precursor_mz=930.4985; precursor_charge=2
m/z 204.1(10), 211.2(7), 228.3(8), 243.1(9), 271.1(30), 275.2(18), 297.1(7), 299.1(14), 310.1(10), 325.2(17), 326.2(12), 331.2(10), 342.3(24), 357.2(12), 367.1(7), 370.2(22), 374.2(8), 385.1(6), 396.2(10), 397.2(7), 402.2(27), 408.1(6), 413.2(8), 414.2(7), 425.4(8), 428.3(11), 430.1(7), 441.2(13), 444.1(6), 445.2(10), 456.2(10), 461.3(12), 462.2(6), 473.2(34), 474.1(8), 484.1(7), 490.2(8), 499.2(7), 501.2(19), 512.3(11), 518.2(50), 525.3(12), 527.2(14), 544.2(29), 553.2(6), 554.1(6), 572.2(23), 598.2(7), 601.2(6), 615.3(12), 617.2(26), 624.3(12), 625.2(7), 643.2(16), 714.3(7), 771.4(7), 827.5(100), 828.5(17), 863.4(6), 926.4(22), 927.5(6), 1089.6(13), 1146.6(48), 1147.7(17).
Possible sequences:
1. VAAGAMAAAGYVPIVGWAGK | very strong, 99%
Elemental formula: C86H134N22O22S
Calculated mass: 1858.9764 Da
Explained intensity: 61%
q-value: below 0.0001
Protein: Phage integrase (zpaO, S5DPV4)
Protein positions: 295-314
Observed mass: 1858.982 Da
Order taken from the database: V1-G4, P13-I14, G19-K20
Fragment assignments: 204.1 -> y2, 271.1 -> a4, 275.2 -> y3, 299.1 -> b4, 342.3 -> a5, 370.2 -> b5, 461.3 -> y4, 473.2 -> a6, 501.2 -> b6, 518.2 -> y5, 544.2 -> a7, 572.2 -> b7, 615.3 -> a8, 617.2 -> y6, 643.2 -> b8, 714.3 -> b9, 771.4 -> b10, 827.5 -> y8, 828.5 -> y8 iso1, 926.4 -> y9, 927.5 -> y9 iso1, 1089.6 -> y10, 1146.6 -> y11, 1147.7 -> y11 iso1

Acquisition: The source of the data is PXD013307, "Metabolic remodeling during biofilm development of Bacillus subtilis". Taxonomy: Bacillus subtilis subsp. subtilis NCIB 3610 = ATCC 6051 = DSM 10. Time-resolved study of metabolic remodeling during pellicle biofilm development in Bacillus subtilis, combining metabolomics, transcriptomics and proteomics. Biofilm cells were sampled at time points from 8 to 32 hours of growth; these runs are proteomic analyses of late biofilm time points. Recorded for this sample: strain: NCIB 3610; material: pellicle biofilm cells; time: 28 h. The sample was digested using trypsin. The data were collected using HCD fragmentation. Expect fragment mass errors of up to 0.5 m/z.